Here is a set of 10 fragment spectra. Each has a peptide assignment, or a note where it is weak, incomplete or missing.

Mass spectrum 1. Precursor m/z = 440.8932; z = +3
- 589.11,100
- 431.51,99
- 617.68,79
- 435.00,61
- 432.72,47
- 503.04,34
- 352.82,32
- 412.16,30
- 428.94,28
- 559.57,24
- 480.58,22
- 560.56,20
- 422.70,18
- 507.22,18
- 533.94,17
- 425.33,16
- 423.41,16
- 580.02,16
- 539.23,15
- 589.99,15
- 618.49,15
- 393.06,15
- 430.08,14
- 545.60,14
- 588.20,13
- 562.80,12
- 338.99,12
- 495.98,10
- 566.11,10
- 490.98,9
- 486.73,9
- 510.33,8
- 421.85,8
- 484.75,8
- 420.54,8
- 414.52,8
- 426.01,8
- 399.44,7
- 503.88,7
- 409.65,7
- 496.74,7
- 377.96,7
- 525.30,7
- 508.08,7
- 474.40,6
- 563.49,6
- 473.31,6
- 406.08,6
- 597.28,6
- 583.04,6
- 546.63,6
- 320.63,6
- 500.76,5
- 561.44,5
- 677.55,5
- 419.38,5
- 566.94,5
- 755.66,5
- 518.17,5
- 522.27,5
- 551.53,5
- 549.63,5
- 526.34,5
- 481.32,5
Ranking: {"SGGDHIHGGTVVGK": 0.95}
Modified residues: none | Theoretical neutral mass: 1319.6582 Da | Share of listed intensity explained: 30%
Fragment ions:
352.82  b7(2+)
377.96  y8(2+)
412.16  y13(3+)
503.04  y10(2+)
559.57  b12(2+)
588.20  b13(2+)
589.11  y12(2+)
617.68  y13(2+) or y7

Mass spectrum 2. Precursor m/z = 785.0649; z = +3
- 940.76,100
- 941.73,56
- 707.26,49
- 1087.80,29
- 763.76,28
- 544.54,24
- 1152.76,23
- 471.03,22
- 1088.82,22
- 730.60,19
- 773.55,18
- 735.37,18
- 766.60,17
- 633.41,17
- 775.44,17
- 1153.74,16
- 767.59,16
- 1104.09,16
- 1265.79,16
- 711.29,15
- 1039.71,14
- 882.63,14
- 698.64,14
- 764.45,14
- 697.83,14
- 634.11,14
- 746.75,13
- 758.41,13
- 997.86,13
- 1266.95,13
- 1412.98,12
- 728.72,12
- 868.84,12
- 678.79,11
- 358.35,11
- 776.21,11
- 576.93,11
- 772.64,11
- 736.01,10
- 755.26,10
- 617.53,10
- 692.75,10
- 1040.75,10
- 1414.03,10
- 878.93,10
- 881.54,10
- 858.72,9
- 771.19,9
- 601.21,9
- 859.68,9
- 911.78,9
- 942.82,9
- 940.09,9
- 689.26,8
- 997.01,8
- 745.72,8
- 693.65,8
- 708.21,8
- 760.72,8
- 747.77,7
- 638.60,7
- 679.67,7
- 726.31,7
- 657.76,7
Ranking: {"TGYSTQGSGAELIM[+15.9949]PILDNQLK at M+1": 0.90}
Modified residues: oxidation on M14 | Theoretical neutral mass: 2351.1679 Da | Share of listed intensity explained: 52%
Fragment ions:
471.03  y8(2+)
544.54  y9(2+)
576.93  b12(2+)
601.21  y10(2+)
617.53  y5
633.41  b13(2+)
638.60  b6
657.76  y11(2+)
707.26  b14(2+)
730.60  y6
746.75  b15-H2O(2+)
868.84  b17(2+)
882.63  a10
940.76  y8
941.73  y8 M+1
1039.71  b11
1040.75  b11 M+1
1087.80  y9
1088.82  y9 M+1
1152.76  b12
1153.74  b12 M+1
1265.79  b13
1266.95  b13 M+1

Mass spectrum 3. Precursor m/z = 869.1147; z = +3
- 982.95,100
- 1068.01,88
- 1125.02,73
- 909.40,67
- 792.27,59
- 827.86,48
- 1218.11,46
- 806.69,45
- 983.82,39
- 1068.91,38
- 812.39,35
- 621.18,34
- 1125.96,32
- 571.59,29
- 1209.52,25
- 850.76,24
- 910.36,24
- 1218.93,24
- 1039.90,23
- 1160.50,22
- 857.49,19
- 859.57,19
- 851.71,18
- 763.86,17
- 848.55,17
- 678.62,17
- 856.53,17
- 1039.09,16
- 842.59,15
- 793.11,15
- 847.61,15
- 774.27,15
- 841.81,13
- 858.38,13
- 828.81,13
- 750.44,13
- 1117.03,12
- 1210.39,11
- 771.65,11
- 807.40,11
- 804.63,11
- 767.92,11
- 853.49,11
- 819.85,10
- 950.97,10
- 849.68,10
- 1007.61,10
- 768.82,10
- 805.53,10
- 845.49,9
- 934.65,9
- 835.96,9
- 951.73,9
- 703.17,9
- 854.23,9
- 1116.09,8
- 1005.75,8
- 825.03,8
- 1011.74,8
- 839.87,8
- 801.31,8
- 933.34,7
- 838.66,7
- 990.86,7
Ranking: {"AVDANGLM[+15.9949]YAGGLDVPIERPFVQ[+0.9840]R": 0.80, "AVDANGLM[+15.9949]YAGGLDVPIERPFVQR at M+1": 0.05}
A deamidated peptide is hard to tell from a heavier isotope of the unmodified one.
Fragment ions for the first candidate:
763.86  y13(2+)
792.27  y14(2+)
812.39  y22(3+)
827.86  y15(2+)
909.40  y16(2+)
933.34  b9-H2O
982.95  y17(2+)
1039.90  y18(2+)
1068.01  y19(2+)
1125.02  y20(2+)
1160.50  y21(2+)
1218.11  y22(2+)

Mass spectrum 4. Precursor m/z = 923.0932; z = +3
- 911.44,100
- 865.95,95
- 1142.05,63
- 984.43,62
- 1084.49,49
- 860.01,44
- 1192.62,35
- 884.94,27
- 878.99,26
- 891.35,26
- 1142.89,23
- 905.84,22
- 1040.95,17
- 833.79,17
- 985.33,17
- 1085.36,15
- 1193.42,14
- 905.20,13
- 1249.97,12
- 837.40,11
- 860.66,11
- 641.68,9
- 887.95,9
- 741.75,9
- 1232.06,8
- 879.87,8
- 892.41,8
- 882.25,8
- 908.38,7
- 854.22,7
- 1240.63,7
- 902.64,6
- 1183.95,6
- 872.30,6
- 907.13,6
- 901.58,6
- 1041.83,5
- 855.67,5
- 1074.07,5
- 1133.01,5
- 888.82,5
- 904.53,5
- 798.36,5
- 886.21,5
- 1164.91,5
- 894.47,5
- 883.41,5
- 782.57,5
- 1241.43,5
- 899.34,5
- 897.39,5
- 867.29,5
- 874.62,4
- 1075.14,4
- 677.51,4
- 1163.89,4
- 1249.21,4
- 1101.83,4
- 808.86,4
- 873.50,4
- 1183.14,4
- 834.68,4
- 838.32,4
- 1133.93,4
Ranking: {"DGPNTDSLWDALSISQ[+0.9840]HHDGVSGTEK": 0.75}
Fragment ions:
741.75  y14(2+)
833.79  y16(2+) or y23(3+)
865.95  y24(3+)
884.94  y25(3+)
891.35  y17(2+)
984.43  y18(2+)
1040.95  y19(2+)
1084.49  y20(2+)
1142.05  y21(2+)
1192.62  y22(2+)
1249.97  y23(2+)

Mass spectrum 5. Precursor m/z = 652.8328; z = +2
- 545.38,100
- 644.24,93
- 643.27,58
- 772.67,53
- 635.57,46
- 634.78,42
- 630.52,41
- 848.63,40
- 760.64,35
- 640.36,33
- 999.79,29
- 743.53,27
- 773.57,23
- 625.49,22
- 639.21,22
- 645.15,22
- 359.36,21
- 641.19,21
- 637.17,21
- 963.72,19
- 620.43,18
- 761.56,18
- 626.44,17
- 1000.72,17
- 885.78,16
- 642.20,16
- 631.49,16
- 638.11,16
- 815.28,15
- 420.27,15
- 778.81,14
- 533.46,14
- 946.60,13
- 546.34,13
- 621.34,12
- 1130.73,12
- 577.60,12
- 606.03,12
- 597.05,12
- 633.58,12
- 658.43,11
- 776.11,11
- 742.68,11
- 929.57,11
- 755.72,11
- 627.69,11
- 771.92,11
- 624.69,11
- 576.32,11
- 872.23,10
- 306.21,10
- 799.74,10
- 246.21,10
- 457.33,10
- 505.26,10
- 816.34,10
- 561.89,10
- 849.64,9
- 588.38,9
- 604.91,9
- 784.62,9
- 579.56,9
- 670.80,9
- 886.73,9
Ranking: {"SW[+31.9898]NLNLGELAR": 0.90}
Modified residues: dioxidation on W2 | Theoretical neutral mass: 1303.6521 Da | Share of listed intensity explained: 47% | Species: Selaginella moellendorffii
Fragment ions:
246.21  y2
306.21  b2
359.36  y3
420.27  b3
533.46  b4
545.38  y5
546.34  y5 M+1
630.52  b5-NH3
631.49  b5-NH3 M+1
644.24  parent-H2O(2+)
658.43  y6
743.53  b6-NH3
760.64  b6
761.56  b6 M+1
772.67  y7
773.57  y7 M+1
885.78  y8
886.73  y8 M+1
929.57  b8-NH3
946.60  b8
999.79  y9
1000.72  y9 M+1
1130.73  b10

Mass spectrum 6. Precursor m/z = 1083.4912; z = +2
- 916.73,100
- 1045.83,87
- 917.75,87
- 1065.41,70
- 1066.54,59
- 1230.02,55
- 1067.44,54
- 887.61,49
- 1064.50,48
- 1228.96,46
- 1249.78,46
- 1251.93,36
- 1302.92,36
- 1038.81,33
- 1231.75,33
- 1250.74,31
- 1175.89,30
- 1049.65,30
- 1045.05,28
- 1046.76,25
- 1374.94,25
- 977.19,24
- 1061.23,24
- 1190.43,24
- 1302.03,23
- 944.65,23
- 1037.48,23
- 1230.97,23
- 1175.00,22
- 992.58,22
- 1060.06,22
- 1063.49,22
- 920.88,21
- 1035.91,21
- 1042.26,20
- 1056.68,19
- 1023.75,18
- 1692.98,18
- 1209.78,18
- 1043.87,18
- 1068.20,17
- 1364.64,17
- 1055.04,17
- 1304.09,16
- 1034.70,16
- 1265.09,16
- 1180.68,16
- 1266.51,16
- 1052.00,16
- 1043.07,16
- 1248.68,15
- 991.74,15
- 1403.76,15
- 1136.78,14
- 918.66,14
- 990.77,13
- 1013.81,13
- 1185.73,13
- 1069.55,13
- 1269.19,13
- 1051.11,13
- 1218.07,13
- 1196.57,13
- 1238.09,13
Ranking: {"LEDSAM[+15.9949]EAQEEPGPITFER at M+1": 0.45}
Fragment ions:
916.73  y8
991.74  b9
1045.83  y9
1046.76  y9 M+1
1231.75  b11-H2O
1249.78  b11
1250.74  b11 M+1
1302.92  y11
1304.09  y11 M+1
1403.76  b13

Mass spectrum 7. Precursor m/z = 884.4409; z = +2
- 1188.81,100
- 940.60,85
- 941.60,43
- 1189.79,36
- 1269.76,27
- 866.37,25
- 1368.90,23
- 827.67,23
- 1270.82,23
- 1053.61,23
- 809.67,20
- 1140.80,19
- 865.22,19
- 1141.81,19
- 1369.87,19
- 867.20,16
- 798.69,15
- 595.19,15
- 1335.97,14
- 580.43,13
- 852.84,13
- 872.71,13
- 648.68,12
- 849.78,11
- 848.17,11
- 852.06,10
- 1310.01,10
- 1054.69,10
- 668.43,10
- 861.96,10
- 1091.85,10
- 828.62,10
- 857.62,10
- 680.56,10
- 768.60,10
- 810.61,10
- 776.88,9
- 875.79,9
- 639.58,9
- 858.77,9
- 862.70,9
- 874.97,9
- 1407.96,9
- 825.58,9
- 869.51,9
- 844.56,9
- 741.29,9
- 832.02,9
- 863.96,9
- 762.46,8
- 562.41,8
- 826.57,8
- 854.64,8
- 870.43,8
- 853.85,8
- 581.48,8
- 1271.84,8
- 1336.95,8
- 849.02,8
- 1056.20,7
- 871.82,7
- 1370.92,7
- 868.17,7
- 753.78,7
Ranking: {"LTAIVESLGDEYEAEK at M+1": 0.99}
Modified residues: none | Theoretical neutral mass: 1765.8622 Da | Share of listed intensity explained: 37%
Fragment ions:
639.58  y5
768.60  y6
809.67  b8-H2O
810.61  b8-H2O M+1
827.67  b8
828.62  b8 M+1
874.97  parent-H2O(2+)
940.60  y8
941.60  y8 M+1
1053.61  y9
1054.69  y9 M+1
1140.80  y10
1269.76  y11
1270.82  y11 M+1
1368.90  y12
1369.87  y12 M+1

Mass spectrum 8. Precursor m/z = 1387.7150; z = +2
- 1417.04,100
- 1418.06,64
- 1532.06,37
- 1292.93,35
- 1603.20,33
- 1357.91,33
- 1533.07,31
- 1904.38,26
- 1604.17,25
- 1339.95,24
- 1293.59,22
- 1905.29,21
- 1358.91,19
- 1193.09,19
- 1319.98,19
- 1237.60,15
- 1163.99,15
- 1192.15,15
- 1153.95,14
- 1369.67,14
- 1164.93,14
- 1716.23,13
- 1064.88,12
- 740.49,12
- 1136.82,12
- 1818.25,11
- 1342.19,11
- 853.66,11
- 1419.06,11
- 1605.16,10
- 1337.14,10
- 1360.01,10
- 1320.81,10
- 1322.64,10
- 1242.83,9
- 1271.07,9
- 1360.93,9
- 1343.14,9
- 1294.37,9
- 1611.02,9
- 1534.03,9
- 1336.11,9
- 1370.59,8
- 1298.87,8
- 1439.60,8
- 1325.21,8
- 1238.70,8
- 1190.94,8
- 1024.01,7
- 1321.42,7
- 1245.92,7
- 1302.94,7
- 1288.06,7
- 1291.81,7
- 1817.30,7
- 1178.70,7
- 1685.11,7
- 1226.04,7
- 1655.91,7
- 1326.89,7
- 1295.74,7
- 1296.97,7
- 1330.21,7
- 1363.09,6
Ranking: {"QLDDLGDISTLADPGVVAQLIEFTDK at M+1": 0.90}
Modified residues: none | Theoretical neutral mass: 2772.4069 Da | Share of listed intensity explained: 60% | Species: Selaginella moellendorffii
Fragment ions:
740.49  b7-NH3
853.66  b8-NH3
1064.88  y9
1153.95  b11-H2O
1163.99  y10
1164.93  y10 M+1
1226.04  b12-NH3
1242.83  b12
1245.92  y11-NH3
1302.94  y12-NH3
1319.98  y12
1320.81  y12 M+1
1339.95  b13-H2O
1357.91  b13
1358.91  b13 M+1
1417.04  y13
1418.06  y13 M+1
1532.06  y14
1533.07  y14 M+1
1603.20  y15
1604.17  y15 M+1
1611.02  b16
1716.23  y16
1817.30  y17
1904.38  y18
1905.29  y18 M+1

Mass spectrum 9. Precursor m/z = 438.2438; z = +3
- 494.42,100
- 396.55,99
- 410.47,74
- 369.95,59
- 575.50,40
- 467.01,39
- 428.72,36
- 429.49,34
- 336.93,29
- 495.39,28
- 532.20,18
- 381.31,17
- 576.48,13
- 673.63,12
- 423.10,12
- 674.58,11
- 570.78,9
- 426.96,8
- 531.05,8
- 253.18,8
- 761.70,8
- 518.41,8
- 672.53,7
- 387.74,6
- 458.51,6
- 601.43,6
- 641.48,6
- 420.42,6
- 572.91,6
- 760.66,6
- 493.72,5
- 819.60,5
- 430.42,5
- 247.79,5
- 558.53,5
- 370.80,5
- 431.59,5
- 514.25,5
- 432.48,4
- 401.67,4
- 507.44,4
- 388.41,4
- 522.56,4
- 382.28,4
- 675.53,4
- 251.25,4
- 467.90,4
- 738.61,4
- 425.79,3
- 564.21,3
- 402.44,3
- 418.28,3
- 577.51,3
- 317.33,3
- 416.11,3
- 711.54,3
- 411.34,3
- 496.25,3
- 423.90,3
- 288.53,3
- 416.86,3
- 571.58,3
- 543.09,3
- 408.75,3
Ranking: {"LHPLNPFLQPH": 0.99}
Modified residues: none | Theoretical neutral mass: 1311.7088 Da | Share of listed intensity explained: 56%
Fragment ions:
251.25  b2
253.18  y2
336.93  b6(2+)
369.95  y6(2+)
381.31  y3
382.28  y3 M+1
410.47  b7(2+)
426.96  y7(2+)
467.01  b8(2+)
494.42  y4
495.39  y4 M+1
531.05  b9(2+)
532.20  y9(2+)
575.50  b5
576.48  b5 M+1
641.48  y5
672.53  b6
738.61  y6
819.60  b7

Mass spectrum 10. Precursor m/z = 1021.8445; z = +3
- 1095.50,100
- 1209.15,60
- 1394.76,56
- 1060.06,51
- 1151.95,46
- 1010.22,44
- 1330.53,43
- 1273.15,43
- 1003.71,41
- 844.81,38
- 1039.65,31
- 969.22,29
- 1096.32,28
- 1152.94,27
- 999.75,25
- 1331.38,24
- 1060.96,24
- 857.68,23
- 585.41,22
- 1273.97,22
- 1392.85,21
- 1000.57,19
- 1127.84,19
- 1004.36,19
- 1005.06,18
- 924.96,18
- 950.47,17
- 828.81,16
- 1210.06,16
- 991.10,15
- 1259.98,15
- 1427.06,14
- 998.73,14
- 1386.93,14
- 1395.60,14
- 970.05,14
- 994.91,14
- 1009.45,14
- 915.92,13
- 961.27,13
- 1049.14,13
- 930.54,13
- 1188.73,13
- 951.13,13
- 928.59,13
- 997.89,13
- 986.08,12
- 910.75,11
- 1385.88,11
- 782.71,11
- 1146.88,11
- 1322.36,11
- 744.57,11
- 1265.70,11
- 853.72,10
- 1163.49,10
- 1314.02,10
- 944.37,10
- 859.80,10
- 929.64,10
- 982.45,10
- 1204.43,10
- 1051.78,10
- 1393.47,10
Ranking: {"QFQDQNLAAFLVSLSGELASDDKPPESR at M+1": 0.65, "QFQDQN[+0.9840]LAAFLVSLSGELASDDKPPESR": 0.15}
A deamidated peptide is hard to tell from a heavier isotope of the unmodified one.
Fragment ions for the first candidate:
585.41  y5
744.57  y14(2+)
844.81  y16(2+)
924.96  b17(2+)
950.47  y18(2+)
1095.50  y21(2+)
1151.95  y22(2+)
1163.49  b10
1273.15  y24(2+)
1330.53  y25(2+)

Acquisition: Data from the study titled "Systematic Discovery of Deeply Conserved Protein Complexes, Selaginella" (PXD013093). Sample origin: Selaginella moellendorffii. Protein digestion was performed with trypsin. The instrument was Orbitrap Fusion Lumos. MS2 resolution: low (0.5 m/z tolerance).